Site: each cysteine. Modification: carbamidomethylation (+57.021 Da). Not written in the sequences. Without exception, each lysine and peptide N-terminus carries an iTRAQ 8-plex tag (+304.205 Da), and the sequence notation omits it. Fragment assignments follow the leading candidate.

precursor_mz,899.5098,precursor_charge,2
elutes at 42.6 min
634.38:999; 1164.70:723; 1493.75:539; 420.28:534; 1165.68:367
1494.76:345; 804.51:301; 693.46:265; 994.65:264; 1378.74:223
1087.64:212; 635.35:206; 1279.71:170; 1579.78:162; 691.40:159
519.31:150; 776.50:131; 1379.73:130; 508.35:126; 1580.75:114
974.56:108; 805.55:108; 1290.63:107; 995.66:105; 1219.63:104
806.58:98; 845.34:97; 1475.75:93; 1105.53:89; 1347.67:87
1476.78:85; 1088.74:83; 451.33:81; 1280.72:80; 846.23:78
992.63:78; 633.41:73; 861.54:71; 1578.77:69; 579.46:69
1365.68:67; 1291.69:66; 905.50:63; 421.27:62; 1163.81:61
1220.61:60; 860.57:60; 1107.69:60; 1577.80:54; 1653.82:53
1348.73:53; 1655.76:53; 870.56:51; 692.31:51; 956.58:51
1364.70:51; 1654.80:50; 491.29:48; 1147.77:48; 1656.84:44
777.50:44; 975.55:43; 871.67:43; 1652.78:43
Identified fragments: 420.28 -> b1, 421.27 -> b1 13C, 451.33 -> y1, 508.35 -> y2, 519.31 -> b2, 579.46 -> y3, 634.38 -> b3, 635.35 -> b3 13C, 691.40 -> b4, 692.31 -> b4 13C, 693.46 -> y4, 776.50 -> a5, 804.51 -> b5, 805.55 -> b5 13C, 905.50 -> b6, 974.56 -> b7-H2O, 992.63 -> b7, 994.65 -> y7, 995.66 -> y7 13C, 1087.64 -> b8-H2O, 1088.74 -> b8-H2O 13C, 1105.53 -> b8, 1107.69 -> y8, 1147.77 -> y9-NH3, 1164.70 -> y9, 1165.68 -> y9 13C, 1219.63 -> b9, 1220.61 -> b9 13C, 1279.71 -> y10, 1280.72 -> y10 13C, 1290.63 -> b10, 1291.69 -> b10 13C, 1347.67 -> b11, 1348.73 -> b11 13C, 1378.74 -> y11, 1379.73 -> y11 13C
Assignment: DVDGLTSINAGK (confidence 0.99)
Elemental formula: C63[13C]14H132N20[15N]2O26; Monoisotopic mass: 1797.0094 Da; Mass error: -2.4 ppm; Share of listed intensity explained: 71%; Bonds covered: 11 of 11; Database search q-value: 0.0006; Neutral mass: 1797.005 Da; Order not shown by the fragments: none

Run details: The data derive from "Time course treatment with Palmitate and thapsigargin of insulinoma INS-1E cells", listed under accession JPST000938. The sample under study is from Rattus rattus. Recorded for this sample: material: INS-1E insulinoma cells; strain: INS-1E. Protease used: trypsin. The instrument was LTQ Orbitrap Velos, and the fragmentation method was CID. Low-resolution MS/MS; allow 0.5 m/z on fragment masses.